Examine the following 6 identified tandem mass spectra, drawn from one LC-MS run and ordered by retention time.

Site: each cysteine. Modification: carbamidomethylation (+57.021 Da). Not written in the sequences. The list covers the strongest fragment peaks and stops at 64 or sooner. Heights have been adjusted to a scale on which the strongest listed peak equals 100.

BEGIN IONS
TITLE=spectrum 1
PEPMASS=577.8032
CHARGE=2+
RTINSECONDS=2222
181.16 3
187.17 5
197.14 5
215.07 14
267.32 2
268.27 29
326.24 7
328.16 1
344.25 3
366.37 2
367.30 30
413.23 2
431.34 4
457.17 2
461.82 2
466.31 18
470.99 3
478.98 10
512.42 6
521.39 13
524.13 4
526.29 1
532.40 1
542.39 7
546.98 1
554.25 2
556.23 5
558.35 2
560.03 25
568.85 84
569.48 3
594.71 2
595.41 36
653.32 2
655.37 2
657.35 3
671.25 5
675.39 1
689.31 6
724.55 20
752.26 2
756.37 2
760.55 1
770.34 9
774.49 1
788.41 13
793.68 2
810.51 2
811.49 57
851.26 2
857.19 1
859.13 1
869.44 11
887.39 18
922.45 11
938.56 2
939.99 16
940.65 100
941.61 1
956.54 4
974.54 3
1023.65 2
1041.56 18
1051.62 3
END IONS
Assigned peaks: 181.16: y1, 187.17: a2, 197.14: b2-H2O, 215.07: b2, 268.27: y2, 326.24: b3-H2O, 344.25: b3, 367.30: y3, 413.23: b4-H2O, 431.34: b4, 466.31: y4, 470.99: y8++, 521.39: y9++, 542.39: b5-H2O, 568.85: p-H2O++, 595.41: y5, 671.25: b6-H2O, 689.31: b6, 724.55: y6, 770.34: b7-H2O, 788.41: b7, 811.49: y7, 869.44: b8-H2O, 887.39: b8, 922.45: y8-H2O, 940.65: y8, 941.61: y8 isotope, 956.54: b9-H2O, 974.54: b9, 1023.65: y9-H2O, 1041.56: y9
Hits: {"ITESEEVVSR(+6)": "high"}
Backbone bonds with an ion: 9 of 9

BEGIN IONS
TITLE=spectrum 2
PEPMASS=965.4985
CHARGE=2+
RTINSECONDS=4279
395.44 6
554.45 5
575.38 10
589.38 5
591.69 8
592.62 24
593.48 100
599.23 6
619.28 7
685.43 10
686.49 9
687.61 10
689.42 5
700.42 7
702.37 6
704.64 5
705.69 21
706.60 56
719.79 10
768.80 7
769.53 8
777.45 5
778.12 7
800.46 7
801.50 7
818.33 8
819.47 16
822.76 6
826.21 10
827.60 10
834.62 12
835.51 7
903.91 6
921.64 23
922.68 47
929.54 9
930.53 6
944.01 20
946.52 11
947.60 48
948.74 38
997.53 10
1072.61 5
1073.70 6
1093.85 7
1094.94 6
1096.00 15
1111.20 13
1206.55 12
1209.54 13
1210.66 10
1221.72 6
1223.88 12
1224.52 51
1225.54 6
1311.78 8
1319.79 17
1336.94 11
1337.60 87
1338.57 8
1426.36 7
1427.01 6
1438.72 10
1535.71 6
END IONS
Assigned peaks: 395.44: y4, 575.38: y6-H2O, 593.48: y6, 619.28: b5, 689.42: y7-NH3, 702.37: b6-H2O, 706.60: y7, 778.12: y14++, 801.50: y8-H2O, 818.33: b7-NH3, 819.47: y8, 827.60: y15++, 946.52: b8-H2O, 1206.55: b10-H2O, 1224.52: b10, 1225.54: b10 isotope, 1311.78: y12, 1319.79: b11-H2O, 1337.60: b11, 1338.57: b11 isotope, 1535.71: b13
Hits: {"YLVQDTDEFILPTGANK(+6)": "high"}
Backbone bonds with an ion: 7 of 16

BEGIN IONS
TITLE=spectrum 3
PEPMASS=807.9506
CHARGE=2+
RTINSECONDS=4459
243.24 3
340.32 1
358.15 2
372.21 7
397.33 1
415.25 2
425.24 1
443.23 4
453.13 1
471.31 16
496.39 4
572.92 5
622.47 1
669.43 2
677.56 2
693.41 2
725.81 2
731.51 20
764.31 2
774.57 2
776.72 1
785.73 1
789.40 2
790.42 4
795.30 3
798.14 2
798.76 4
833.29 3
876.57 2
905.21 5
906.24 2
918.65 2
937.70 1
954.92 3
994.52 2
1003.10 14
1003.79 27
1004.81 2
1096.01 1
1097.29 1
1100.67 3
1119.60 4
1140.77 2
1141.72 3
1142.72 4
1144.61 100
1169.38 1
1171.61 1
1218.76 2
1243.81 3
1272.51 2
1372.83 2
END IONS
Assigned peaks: 243.24: b2, 372.21: b3, 443.23: a4, 471.31: b4, 496.39: y4, 572.92: y10++, 918.65: y8, 1119.60: b10, 1144.61: y10, 1218.76: b11, 1243.81: y11, 1372.83: y12
Hits: {"IEEVPELPLVVEDK(+6)": "fairly high"}
Backbone bonds with an ion: 6 of 13

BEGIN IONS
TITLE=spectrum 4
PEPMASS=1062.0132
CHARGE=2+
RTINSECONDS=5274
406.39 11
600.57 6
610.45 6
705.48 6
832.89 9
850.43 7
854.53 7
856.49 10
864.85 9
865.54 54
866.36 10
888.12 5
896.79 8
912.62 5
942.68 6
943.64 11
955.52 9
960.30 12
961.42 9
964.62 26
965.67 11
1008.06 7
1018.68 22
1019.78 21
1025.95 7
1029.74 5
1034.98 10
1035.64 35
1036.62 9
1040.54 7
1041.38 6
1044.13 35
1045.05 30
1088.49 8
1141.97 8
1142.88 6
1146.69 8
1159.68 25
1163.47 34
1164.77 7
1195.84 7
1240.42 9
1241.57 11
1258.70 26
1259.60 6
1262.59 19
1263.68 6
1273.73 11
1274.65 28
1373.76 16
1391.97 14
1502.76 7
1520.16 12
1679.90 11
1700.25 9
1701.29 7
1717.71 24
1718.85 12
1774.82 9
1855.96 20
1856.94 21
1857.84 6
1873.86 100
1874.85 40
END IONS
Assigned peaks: 406.39: y4, 705.48: y7, 865.54: y8, 866.36: y8 isotope, 942.68: b8-H2O, 943.64: b8-NH3, 960.30: b8, 961.42: b8 isotope, 964.62: y9, 965.67: y9 isotope, 1018.68: y10-NH3, 1035.64: y10, 1036.62: y10 isotope, 1088.49: b9, 1146.69: y11-NH3, 1159.68: b10, 1163.47: y11, 1241.57: b11-NH3, 1258.70: b11, 1259.60: b11 isotope, 1262.59: y12, 1263.68: y12 isotope, 1373.76: y13-H2O, 1391.97: y13, 1502.76: y14-NH3, 1679.90: y15, 1717.71: b15, 1718.85: b15 isotope, 1774.82: b16, 1855.96: b17-H2O, 1873.86: b17, 1874.85: b17 isotope
Hits: {"NSEICQEVQAVCDALGVPK(+6)": "high"}
Backbone bonds with an ion: 11 of 18

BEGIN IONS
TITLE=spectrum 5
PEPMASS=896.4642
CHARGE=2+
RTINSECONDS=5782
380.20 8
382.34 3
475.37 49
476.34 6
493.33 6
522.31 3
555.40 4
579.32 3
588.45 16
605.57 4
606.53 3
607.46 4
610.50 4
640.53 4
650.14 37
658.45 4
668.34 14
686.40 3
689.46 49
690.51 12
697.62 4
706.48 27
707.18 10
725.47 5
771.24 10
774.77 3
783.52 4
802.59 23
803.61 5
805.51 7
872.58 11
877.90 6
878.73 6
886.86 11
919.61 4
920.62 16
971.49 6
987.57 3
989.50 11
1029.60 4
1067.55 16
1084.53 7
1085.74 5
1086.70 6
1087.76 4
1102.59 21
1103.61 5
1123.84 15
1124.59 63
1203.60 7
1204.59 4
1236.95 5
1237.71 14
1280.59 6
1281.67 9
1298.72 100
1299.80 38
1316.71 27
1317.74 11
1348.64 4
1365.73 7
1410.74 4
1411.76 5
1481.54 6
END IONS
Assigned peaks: 382.34: y4, 493.33: y5-H2O, 555.40: b5, 658.45: y6, 668.34: b6, 697.62: a7, 725.47: b7, 783.52: y14++, 805.51: y7, 872.58: b8, 920.62: y8, 987.57: b9, 1067.55: y9, 1124.59: y10, 1237.71: y11, 1281.67: b11, 1348.64: y12-NH3, 1365.73: y12, 1410.74: b12
Hits: {"LLAEQLGFDFFEASAK(+6)": "high"}
Backbone bonds with an ion: 10 of 15

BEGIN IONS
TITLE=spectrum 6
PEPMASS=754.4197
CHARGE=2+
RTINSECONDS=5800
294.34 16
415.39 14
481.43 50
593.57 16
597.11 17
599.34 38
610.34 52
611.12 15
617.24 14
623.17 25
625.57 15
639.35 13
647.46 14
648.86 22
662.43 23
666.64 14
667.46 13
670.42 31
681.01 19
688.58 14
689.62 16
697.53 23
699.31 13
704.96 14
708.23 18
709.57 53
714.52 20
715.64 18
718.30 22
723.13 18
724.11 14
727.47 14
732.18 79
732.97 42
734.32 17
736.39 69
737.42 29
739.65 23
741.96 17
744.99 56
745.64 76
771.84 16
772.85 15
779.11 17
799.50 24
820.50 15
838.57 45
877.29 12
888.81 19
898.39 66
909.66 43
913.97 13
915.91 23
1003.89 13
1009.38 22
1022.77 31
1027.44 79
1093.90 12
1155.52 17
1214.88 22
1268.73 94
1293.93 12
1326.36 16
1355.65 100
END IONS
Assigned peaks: 415.39: b4, 481.43: y4, 599.34: b6, 610.34: y5, 647.46: y12++, 670.42: b7, 709.57: y6, 745.64: p-H2O++, 799.50: b8, 820.50: y7-H2O, 838.57: y7, 898.39: b9, 909.66: y8, 1022.77: y9, 1027.44: b10, 1093.90: y10, 1155.52: b11, 1268.73: b12, 1293.93: y12, 1355.65: b13
Hits: {"DVLSALAEVEQLSK(+6)": "high"}
Backbone bonds with an ion: 11 of 13

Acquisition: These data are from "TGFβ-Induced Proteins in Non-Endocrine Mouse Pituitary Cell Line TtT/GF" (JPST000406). The sample was obtained from Mus musculus. Conditions of this sample: strain: TtT/GF; material: cultured cells; silac mix: vehicle (light) and SB431542 TGFβ receptor I inhibitor (heavy); fraction: fraction 3. The protease used was trypsin. MS used: LTQ Orbitrap. Fragments were measured at unit resolution, so match them within 0.5 m/z.